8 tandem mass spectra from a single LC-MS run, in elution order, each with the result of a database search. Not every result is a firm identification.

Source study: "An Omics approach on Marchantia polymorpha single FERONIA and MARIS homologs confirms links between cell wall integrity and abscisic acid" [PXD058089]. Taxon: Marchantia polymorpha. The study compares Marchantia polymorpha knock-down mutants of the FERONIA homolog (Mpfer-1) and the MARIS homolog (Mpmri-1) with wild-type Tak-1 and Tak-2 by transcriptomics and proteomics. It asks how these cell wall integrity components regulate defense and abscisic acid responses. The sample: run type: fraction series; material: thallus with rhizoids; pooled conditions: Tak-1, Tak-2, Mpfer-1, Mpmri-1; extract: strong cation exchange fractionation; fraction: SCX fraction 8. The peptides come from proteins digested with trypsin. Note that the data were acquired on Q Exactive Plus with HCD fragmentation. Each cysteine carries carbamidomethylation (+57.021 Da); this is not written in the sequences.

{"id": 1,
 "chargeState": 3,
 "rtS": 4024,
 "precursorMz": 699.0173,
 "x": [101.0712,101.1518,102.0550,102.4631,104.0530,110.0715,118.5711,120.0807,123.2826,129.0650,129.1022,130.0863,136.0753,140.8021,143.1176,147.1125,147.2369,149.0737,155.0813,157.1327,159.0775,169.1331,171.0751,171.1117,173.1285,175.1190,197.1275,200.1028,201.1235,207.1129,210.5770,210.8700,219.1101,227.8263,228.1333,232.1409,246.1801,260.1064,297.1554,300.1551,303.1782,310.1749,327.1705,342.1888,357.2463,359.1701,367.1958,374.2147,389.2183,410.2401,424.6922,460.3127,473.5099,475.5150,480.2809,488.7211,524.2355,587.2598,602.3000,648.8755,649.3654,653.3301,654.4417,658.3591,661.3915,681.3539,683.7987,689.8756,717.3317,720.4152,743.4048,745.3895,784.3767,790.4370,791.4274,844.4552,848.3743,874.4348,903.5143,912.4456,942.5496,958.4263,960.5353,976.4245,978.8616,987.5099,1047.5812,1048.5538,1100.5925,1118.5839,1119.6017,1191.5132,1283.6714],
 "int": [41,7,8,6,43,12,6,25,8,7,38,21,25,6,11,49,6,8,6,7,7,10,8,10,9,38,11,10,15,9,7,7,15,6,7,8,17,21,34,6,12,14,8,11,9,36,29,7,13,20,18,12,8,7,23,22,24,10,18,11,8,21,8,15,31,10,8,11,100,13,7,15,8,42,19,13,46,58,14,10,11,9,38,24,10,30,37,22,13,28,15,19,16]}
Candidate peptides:
#1 RGQM[Oxidation]LDMQASGLENSTLVK picked at isotope +1, probability 99%
Precursor neutral mass: 2094.030 Da (M+1 peak)
Assigned peaks: 101.0712 (Imm-Q) | 102.0550 (Imm-E) | 104.0530 (Imm-M) | 129.1022 (y1-H2O) | 130.0863 (y1-NH3) | 143.1176 (internal GL-CO) | 147.1125 (y1) | 159.0775 (internal AS) | 171.1117 (internal GL) | 200.1028 (internal QA) | 246.1801 (y2) | 260.1064 (internal MQ) | 300.1551 (internal GLE) | 342.1888 (b3) | 359.1701 (b6++) | 424.6922 (b7++) | 460.3127 (y4) | 488.7211 (b8++) | 524.2355 (b9++) | 587.2598 (b11-H2O++) | 602.3000 (b5) | 661.3915 (y6) | 717.3317 (b6) | 784.3767 (b7-CH4SO) | 790.4370 (y7) | 848.3743 (b7) | 903.5143 (y8) | 958.4263 (b8-H2O) | 960.5353 (y9) | 976.4245 (b8) | 1047.5812 (y10) | 1100.5925 (y11-H2O) | 1118.5839 (y11) | 1191.5132 (b11)

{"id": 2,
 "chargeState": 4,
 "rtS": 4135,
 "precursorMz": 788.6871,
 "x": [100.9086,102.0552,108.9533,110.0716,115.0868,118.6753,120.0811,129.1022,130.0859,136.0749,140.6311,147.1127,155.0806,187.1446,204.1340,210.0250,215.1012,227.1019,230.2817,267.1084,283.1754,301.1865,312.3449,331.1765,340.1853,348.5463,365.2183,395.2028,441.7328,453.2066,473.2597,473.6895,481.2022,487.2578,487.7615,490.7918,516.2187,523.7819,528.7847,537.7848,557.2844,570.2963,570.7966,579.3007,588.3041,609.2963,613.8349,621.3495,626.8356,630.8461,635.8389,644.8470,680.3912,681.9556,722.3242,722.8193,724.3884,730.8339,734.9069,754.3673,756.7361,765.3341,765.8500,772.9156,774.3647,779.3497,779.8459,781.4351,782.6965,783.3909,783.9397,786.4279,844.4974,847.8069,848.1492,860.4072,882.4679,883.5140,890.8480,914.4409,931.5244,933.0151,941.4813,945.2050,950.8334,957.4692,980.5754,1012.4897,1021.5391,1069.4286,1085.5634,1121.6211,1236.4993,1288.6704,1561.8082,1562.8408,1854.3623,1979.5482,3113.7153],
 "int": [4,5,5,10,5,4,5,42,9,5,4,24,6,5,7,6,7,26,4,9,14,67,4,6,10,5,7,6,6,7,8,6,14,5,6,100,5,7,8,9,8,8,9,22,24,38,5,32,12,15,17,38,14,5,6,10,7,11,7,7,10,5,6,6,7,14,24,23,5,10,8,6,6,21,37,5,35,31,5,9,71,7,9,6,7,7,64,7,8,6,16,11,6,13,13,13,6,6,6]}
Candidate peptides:
#1 VDEHKPPGITTLPGKVDEQKPPGITTLPGK picked at isotope +2, probability 90%
Precursor neutral mass: 3150.719 Da (M+2 peak)
Assigned peaks: 102.0552 (Imm-E) | 110.0716 (Imm-H) | 129.1022 (y1-H2O) | 130.0859 (y1-NH3) | 147.1127 (y1) | 155.0806 (internal PG) | 204.1340 (y2) | 215.1012 (b2) | 267.1084 (internal EH) | 283.1754 (y3-H2O) | 301.1865 (y3) | 365.2183 (internal PPGI) | 395.2028 (internal EHK) | 453.2066 (a4) | 481.2022 (b4) | 487.2578 (b9++) | 487.7615 (b9++ iso1) | 490.7918 (y10++) | 537.7848 (b10++) | 579.3007 (b11-H2O++) | 588.3041 (b11++) | 609.2963 (b5) | 621.3495 (y18+++) | 635.8389 (b12-H2O++) | 644.8470 (b12++) | 781.4351 (y15-H2O++) | 847.8069 (y25+++) | 883.5140 (y9) | 931.5244 (y18++) | 980.5754 (y10) | 1021.5391 (b19++) | 1085.5634 (b20++) | 1562.8408 (y15-NH3)

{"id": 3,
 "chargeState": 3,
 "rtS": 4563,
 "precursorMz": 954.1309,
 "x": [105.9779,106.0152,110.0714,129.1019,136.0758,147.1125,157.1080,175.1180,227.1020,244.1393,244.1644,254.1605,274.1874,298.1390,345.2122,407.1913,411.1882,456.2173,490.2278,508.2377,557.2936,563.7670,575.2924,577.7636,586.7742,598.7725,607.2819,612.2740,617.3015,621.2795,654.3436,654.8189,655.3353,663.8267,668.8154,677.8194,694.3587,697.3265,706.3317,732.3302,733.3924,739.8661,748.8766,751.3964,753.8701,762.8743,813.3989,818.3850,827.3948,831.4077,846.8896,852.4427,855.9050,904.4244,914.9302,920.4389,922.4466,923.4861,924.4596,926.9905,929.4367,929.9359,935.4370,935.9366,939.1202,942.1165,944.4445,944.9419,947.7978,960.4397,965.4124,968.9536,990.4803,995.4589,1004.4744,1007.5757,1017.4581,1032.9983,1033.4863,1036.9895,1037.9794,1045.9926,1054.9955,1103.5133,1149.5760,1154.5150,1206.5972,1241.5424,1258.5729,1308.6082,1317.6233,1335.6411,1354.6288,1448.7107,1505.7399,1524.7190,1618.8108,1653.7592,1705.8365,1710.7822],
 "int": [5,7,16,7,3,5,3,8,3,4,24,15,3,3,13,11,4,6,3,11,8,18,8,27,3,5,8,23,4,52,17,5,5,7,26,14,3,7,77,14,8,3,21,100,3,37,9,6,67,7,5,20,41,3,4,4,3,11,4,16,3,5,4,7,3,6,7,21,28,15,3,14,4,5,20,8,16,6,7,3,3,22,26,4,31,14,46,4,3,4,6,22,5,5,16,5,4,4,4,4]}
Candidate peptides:
#1 RSPFEDVEGHSLGLEGPEATPPPDTPK picked at isotope +1, probability 99%
Precursor neutral mass: 2859.371 Da (M+1 peak)
Assigned peaks: 110.0714 (Imm-H) | 129.1019 (y1-H2O) | 147.1125 (y1) | 227.1020 (internal PE) | 244.1393 (b2) | 244.1644 (y2) | 298.1390 (internal PEA) | 345.2122 (y3) | 407.1913 (b7-H2O++) | 411.1882 (internal PPDT) | 508.2377 (internal PPPDT) | 557.2936 (y5) | 575.2924 (y11++) | 577.7636 (b10++) | 612.2740 (b11-H2O++) | 617.3015 (b5) | 621.2795 (b11++) | 654.3436 (y6) | 668.8154 (b12-H2O++) | 677.8194 (b12++) | 697.3265 (b13-H2O++) | 706.3317 (b13++) | 732.3302 (b6) | 733.3924 (y7-H2O) | 751.3964 (y7) | 753.8701 (b14-H2O++) | 762.8743 (b14++) | 818.3850 (b15-H2O++) | 827.3948 (b15++) | 831.4077 (b7) | 846.8896 (b16-H2O++) | 852.4427 (y8) | 855.9050 (b16++) | 904.4244 (b17++) | 923.4861 (y9) | 947.7978 (precursor-H2O+++) | 960.4397 (b8) | 968.9536 (b18++) | 995.4589 (b19-H2O++) | 1004.4744 (b19++) | 1017.4581 (b9) | 1045.9926 (b20-H2O++) | 1054.9955 (b20++) | 1103.5133 (b21++) | 1149.5760 (y11) | 1154.5150 (b10) | 1206.5972 (y12) | 1241.5424 (b11) | 1308.6082 (b25++) | 1317.6233 (y13-H2O) | 1335.6411 (y13) | 1354.6288 (b12) | 1448.7107 (y14) | 1505.7399 (y15) | 1618.8108 (y16) | 1710.7822 (b16)

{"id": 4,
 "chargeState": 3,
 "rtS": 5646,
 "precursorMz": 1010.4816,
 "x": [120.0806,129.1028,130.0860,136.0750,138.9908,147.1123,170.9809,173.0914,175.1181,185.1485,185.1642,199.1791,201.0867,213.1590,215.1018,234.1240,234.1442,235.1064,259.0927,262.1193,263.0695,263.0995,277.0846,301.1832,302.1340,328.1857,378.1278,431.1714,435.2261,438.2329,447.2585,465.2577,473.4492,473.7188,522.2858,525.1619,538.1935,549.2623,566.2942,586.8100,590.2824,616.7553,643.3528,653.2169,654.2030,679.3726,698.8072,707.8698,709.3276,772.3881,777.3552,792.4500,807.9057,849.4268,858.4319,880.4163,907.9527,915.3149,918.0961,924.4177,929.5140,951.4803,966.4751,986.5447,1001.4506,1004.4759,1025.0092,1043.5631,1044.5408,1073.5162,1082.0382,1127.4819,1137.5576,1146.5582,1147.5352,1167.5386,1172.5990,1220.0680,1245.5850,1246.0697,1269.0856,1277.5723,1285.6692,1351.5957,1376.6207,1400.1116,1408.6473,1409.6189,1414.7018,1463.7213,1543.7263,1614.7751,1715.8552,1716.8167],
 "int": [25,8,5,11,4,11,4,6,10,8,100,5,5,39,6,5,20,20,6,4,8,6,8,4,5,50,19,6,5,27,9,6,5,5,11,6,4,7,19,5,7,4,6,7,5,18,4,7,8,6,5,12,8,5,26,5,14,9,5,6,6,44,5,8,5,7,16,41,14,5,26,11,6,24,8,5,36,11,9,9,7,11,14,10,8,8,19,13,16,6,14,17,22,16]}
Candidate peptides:
#1 IVDFDM[Oxidation]ENFSVTAEEIEGGHLLQGFSK picked at isotope +1, probability 99%
Precursor neutral mass: 3028.423 Da (M+1 peak)
Assigned peaks: 120.0806 (Imm-F) | 129.1028 (y1-H2O) | 130.0860 (y1-NH3) | 147.1123 (y1) | 173.0914 (internal TA) | 185.1642 (a2) | 201.0867 (internal AE) | 213.1590 (b2) | 215.1018 (internal VD) | 234.1240 (internal NF-CO) | 234.1442 (y2) | 235.1064 (internal FS) | 259.0927 (internal EE) | 262.1193 (internal NF) | 263.0695 (internal DM[Oxidation]) | 263.0995 (internal DF) | 277.0846 (internal M[Oxidation]E) | 302.1340 (internal TAE) | 328.1857 (b3) | 378.1278 (internal DFD) | 438.2329 (y4) | 465.2577 (y8++) | 522.2858 (y10++) | 525.1619 (internal DFDM[Oxidation]) | 538.1935 (internal M[Oxidation]ENF) | 549.2623 (y5-NH3) | 566.2942 (y5) | 586.8100 (y11++) | 590.2824 (b5) | 643.3528 (y12++) | 679.3726 (y6) | 707.8698 (y13++) | 772.3881 (y14++) | 792.4500 (y7) | 807.9057 (y15++) | 849.4268 (y16-H2O++) | 858.4319 (y16++) | 907.9527 (y17++) | 929.5140 (y8) | 951.4803 (y18++) | 986.5447 (y9) | 1004.4759 (precursor-NH3+++) | 1025.0092 (y19++) | 1043.5631 (y10) | 1073.5162 (y20-NH3++) | 1082.0382 (y20++) | 1127.4819 (b9) | 1137.5576 (y21-H2O++) | 1146.5582 (y21++) | 1172.5990 (y11) | 1220.0680 (y22++) | 1245.5850 (y23-CH4SO++) | 1269.0856 (y23-NH3++) | 1277.5723 (y23++) | 1285.6692 (y12) | 1400.1116 (y25-NH3++) | 1408.6473 (y25++) | 1715.8552 (y16)

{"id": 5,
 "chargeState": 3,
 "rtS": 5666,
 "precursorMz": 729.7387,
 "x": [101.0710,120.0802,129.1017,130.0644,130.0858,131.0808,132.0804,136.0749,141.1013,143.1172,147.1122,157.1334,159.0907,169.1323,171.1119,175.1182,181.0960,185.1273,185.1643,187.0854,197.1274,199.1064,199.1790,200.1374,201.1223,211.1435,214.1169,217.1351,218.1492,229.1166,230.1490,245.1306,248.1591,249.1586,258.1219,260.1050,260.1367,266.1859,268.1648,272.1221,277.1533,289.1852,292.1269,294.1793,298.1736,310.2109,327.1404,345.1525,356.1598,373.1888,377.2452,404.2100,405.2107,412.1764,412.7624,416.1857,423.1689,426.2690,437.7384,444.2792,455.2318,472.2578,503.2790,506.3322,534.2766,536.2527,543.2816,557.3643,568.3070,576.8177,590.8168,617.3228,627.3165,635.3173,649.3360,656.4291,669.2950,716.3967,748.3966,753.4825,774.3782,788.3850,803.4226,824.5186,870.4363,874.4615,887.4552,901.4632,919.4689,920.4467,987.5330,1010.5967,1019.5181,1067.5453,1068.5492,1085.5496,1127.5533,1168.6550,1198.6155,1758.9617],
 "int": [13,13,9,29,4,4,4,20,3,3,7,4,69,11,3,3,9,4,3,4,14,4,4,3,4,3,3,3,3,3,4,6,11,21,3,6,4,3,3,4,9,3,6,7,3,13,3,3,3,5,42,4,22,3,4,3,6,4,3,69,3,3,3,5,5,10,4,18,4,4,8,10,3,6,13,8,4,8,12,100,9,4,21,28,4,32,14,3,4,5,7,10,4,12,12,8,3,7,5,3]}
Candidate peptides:
#1 IYQMLVN[Deamidated]GVGTWAPVLPVTK, probability 70%
#2 IYQMLVNGVGTWAPVLPVTK picked at isotope +1, probability 20%
The extra dalton could be deamidation or an isotope peak.
Precursor neutral mass: 2186.194 Da
Assigned peaks under the best match: 101.0710 (Imm-Q) | 129.1017 (y1-H2O) | 130.0858 (y1-NH3) | 136.0749 (Imm-Y) | 147.1122 (y1) | 159.0907 (Imm-W) | 169.1323 (internal PV-CO) | 197.1274 (internal PV) | 201.1223 (internal VT) | 211.1435 (internal LP) | 214.1169 (internal GVG) | 217.1351 (internal ML-CO) | 230.1490 (y2-H2O) | 245.1306 (internal ML) | 248.1591 (y2) | 249.1586 (a2) | 258.1219 (internal WA) | 260.1050 (internal QM) | 268.1648 (internal APV) | 272.1221 (internal VN[Deamidated]G) | 277.1533 (b2) | 292.1269 (internal YQ) | 298.1736 (internal PVT) | 310.2109 (internal PVL) | 327.1404 (internal GTW-H2O) | 345.1525 (internal GTW) | 373.1888 (internal QML) | 377.2452 (y7++) | 405.2107 (b3) | 412.7624 (y8++) | 423.1689 (internal YQM) | 426.2690 (y4-H2O) | 444.2792 (y4) | 472.2578 (internal QMLV) | 506.3322 (internal PVLPV) | 536.2527 (b4) | 557.3643 (y5) | 649.3360 (b5) | 656.4291 (y6) | 748.3966 (b6) | 753.4825 (y7) | 824.5186 (y8) | 920.4467 (b8) | 1010.5967 (y9) | 1019.5181 (b9) | 1168.6550 (y11)

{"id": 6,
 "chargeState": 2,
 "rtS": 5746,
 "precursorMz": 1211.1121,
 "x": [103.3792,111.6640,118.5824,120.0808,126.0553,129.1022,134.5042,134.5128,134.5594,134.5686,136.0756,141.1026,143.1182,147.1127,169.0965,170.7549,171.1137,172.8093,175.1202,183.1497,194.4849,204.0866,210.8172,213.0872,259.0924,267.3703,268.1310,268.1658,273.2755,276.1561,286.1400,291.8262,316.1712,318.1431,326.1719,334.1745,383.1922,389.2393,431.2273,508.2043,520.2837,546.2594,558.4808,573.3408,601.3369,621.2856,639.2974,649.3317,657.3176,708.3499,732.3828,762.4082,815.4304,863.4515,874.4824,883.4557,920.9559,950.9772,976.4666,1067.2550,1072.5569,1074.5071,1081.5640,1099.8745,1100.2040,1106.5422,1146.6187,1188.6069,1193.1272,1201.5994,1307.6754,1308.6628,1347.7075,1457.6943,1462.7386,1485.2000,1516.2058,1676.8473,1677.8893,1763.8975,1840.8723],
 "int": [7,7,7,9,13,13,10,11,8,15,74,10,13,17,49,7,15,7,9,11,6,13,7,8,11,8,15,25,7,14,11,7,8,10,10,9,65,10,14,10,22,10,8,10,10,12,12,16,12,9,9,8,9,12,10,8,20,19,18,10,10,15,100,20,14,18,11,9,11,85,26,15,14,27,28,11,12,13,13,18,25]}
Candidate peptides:
#1 EEPSTLSTLDKLNETLEMLEK picked at isotope +1, probability 99%
Precursor neutral mass: 2420.210 Da (M+1 peak)
Assigned peaks: 129.1022 (y1-H2O) | 147.1127 (y1) | 259.0924 (b2) | 268.1310 (internal PST-H2O) | 276.1561 (y2) | 286.1400 (internal PST) | 389.2393 (y3) | 520.2837 (y4) | 639.2974 (b6-H2O) | 649.3317 (y5) | 657.3176 (b6) | 762.4082 (y6) | 863.4515 (y7) | 950.9772 (b17++) | 1072.5569 (y19-H2O++) | 1081.5640 (y19++) | 1106.5422 (y9) | 1201.5994 (b11) | 1347.7075 (y11) | 1462.7386 (y12) | 1676.8473 (y14) | 1763.8975 (y15)

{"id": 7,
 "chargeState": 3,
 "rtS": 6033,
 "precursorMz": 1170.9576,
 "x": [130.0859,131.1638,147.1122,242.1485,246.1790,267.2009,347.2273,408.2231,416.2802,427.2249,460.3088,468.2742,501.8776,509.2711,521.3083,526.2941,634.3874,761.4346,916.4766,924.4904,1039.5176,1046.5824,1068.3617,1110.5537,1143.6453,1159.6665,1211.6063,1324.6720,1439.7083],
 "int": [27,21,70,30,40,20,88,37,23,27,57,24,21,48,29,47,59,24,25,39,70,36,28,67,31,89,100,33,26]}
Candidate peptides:
#1 QLVNAPPNVLLPSVLADEAENLTADYSDVLTVK picked at isotope +2, probability 80%
#2 QLVNAPPNVLLPSVLADEAEN[Deamidated]LTADYSDVLTVK picked at isotope +1, probability 10%
The extra dalton could be deamidation or an isotope peak.
Precursor neutral mass: 3509.851 Da (M+2 peak)
Assigned peaks under the best match: 130.0859 (y1-NH3) | 147.1122 (y1) | 242.1485 (b2) | 246.1790 (y2) | 347.2273 (y3) | 408.2231 (internal PPNV) | 460.3088 (y4) | 468.2742 (internal PSVLA) | 509.2711 (b5-NH3) | 526.2941 (b5) | 634.3874 (internal PPNVLL) | 761.4346 (y7) | 916.4766 (b9-NH3) | 924.4904 (y8) | 1039.5176 (y9) | 1046.5824 (b10) | 1110.5537 (y10) | 1159.6665 (b11) | 1211.6063 (y11) | 1324.6720 (y12)

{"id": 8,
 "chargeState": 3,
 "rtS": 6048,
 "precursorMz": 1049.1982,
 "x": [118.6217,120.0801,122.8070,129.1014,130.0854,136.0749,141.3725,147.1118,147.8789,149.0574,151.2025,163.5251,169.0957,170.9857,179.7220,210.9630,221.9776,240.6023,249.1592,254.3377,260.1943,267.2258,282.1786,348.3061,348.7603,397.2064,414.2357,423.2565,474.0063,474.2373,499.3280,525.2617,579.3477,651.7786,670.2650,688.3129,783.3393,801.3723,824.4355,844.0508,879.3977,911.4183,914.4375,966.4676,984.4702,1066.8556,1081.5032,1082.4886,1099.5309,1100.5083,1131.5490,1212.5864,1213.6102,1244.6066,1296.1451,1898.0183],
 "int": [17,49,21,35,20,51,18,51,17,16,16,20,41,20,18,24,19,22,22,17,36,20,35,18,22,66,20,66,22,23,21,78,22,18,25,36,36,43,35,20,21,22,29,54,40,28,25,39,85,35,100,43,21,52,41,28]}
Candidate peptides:
#1 EGTEAEAILNAIPALDQYIFCSSAGVYLK picked at isotope +2, probability 90%
Precursor neutral mass: 3144.573 Da (M+2 peak)
Assigned peaks: 120.0801 (Imm-F) | 129.1014 (y1-H2O) | 130.0854 (y1-NH3) | 136.0749 (Imm-Y) | 147.1118 (y1) | 169.0957 (internal PA) | 260.1943 (y2) | 282.1786 (internal AIP) | 397.2064 (internal PALD) | 423.2565 (y3) | 525.2617 (internal PALDQ) | 579.3477 (y5) | 670.2650 (b7-H2O) | 783.3393 (b8-H2O) | 801.3723 (b8) | 824.4355 (y8) | 914.4375 (b9) | 966.4676 (y17++) | 984.4702 (y9) | 1081.5032 (b11-H2O) | 1082.4886 (b11-NH3) | 1099.5309 (b11) | 1131.5490 (y10) | 1212.5864 (b12) | 1244.6066 (y11)